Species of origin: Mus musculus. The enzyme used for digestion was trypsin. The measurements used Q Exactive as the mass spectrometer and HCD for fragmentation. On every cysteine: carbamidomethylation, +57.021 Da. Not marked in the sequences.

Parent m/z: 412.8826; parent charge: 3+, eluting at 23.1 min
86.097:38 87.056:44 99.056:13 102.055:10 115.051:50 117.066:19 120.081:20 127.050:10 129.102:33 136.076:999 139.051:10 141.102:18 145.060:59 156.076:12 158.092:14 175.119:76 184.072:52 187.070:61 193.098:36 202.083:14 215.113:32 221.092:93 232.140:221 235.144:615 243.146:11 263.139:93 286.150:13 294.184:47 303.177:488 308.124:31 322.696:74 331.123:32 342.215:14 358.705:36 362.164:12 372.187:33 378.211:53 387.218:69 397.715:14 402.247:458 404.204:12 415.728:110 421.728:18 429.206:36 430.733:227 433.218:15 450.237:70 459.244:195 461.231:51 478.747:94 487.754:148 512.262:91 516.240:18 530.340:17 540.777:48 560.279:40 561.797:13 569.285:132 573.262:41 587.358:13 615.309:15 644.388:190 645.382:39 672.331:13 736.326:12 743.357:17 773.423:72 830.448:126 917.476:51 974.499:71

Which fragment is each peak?
- y1 +R, 175.12
- y2 +G, 232.14
- y3 +A, 303.18
- y4 +V, 402.25
- y5 +K(gg), 644.39
- y5 2+, 322.70
- y6 +E, 773.42
- y6 2+, 387.22
- y7 +G, 830.45
- y7 2+, 415.73
- y8 +S, 917.48
- y8 2+, 459.24
- y9 +G, 974.50
- y9 2+, 487.75
- y10 2+ +Y, 569.29
- b2 +VY, 263.14
- y1-NH3, 158.09
- y2-NH3, 215.11
- y3-NH3, 286.15
- y6-H2O 2+, 378.21
- y8-H2O 2+, 450.24
- y9-H2O 2+, 478.75
- y10-H2O 2+, 560.28
- a2, 235.14
- GS-CO internal, 117.07
- GS-H2O internal, 127.05
- GS internal, 145.06
- GSG-H2O internal, 184.07
- GE internal, 187.07
- YG-CO internal, 193.10
- GSG internal, 202.08
- YG internal, 221.09
- YGS internal, 308.12
- GSGE internal, 331.12
- K(gg)V internal, 342.22
- EK(gg) internal, 372.19
- GEK(gg) internal, 429.21
- SGEK(gg) internal, 516.24
- E immonium, 102.06
- Y immonium, 136.08

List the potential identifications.
VYGSGEK(gg)VAGR
Est. probability: 0.99

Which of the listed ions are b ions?
b2.

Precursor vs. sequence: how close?
The error is +0.1 ppm, given a calculated m/z of 412.8826.

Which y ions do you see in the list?
y1, y2, y3, y4, y5, y6, y7, y8, y9 and y10.

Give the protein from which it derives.
Thioredoxin-interacting protein (Txnip, Q8BG60), residues 20 to 30.